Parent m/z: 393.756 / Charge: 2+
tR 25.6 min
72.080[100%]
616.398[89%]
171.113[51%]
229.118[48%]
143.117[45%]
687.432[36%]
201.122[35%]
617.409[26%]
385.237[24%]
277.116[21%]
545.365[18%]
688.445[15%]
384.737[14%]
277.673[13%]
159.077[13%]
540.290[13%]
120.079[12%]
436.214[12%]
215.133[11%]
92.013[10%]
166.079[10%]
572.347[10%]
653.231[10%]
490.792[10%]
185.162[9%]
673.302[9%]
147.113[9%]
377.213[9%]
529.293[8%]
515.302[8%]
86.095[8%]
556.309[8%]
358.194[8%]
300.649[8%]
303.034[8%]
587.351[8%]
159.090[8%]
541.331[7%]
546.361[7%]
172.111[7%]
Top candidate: VAAVTVVK
Confidence: fairly high
Not ruled out: -
Formula: C36H67N9O10
Backbone bonds with an ion: 5 of 7
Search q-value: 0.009
Neutral mass: 785.497 Da
Residues whose order the peaks leave open: V4-V6
Matched peaks:
72.080[100%] immonium V
616.398[89%] y6
171.113[51%] b2
229.118[48%] n/a
143.117[45%] a2
687.432[36%] y7
201.122[35%] int VT
617.409[26%] n/a
385.237[24%] prec-17(2+)
277.116[21%] n/a
545.365[18%] y5
688.445[15%] n/a
384.737[14%] n/a
277.673[13%] n/a
159.077[13%] n/a
540.290[13%] n/a
120.079[12%] n/a
436.214[12%] n/a
215.133[11%] n/a
92.013[10%] n/a
166.079[10%] n/a
572.347[10%] n/a
653.231[10%] n/a
490.792[10%] n/a
185.162[9%] n/a
673.302[9%] n/a
147.113[9%] y1
377.213[9%] n/a
529.293[8%] n/a
515.302[8%] n/a
86.095[8%] n/a
556.309[8%] n/a
358.194[8%] n/a
300.649[8%] n/a
303.034[8%] n/a
587.351[8%] n/a
159.090[8%] n/a
541.331[7%] b6
546.361[7%] n/a
172.111[7%] n/a

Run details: The sample was taken from Morus alba. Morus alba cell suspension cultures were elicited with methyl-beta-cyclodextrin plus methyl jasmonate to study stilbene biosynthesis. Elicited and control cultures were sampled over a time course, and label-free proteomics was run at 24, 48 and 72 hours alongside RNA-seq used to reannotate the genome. Sample conditions: material: suspension culture cells; extract: total protein, phenol extraction, tryptic digest. Protease for the digest: trypsin. The spectra come from 6550 iFunnel Q-TOF LC/MS, and fragmentation was by CID.